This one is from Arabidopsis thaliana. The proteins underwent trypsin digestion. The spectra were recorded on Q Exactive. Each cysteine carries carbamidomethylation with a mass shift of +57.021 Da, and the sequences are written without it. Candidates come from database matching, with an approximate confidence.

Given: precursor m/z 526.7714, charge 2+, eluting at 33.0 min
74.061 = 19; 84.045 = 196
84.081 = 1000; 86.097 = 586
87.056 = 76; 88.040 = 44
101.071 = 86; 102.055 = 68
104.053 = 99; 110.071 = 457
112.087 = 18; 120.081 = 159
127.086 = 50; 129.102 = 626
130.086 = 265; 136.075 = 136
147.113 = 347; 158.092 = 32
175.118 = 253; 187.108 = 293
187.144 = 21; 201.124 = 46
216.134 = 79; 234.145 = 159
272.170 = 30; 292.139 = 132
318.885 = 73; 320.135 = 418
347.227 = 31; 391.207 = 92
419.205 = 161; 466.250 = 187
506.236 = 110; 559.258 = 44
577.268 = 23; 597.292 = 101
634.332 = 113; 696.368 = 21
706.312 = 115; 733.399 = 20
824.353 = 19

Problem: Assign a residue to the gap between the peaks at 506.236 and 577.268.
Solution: That is a gap of 71.032, so it matches alanine (A) (residue mass 71.037).

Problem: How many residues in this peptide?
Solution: Residues: 10.

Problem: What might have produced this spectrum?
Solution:
1. (pyro)-QAHVSAELSK (firm, 99%)

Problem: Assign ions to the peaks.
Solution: 147.113 (y_1) | 234.145 (y_2) | 347.227 (y_3) | 634.332 (y_6) | 733.399 (y_7) | 320.135 (b_3) | 419.205 (b_4) | 506.236 (b_5) | 577.268 (b_6) | 706.312 (b_7) | 129.102 (y_1-H2O) | 130.086 (y_1-NH3) | 216.134 (y_2-H2O) | 559.258 (b_6-H2O) | 84.045 (a_1) | 292.139 (a_3) | 391.207 (a_4) | 187.108 (int. VS) | 201.124 (int. LS) | 84.081 (imm K-NH3) | 86.097 (imm L/I) | 101.071 (imm Q) | 102.055 (imm E) | 110.071 (imm H)

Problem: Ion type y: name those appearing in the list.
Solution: y1, y2, y3, y6 and y7.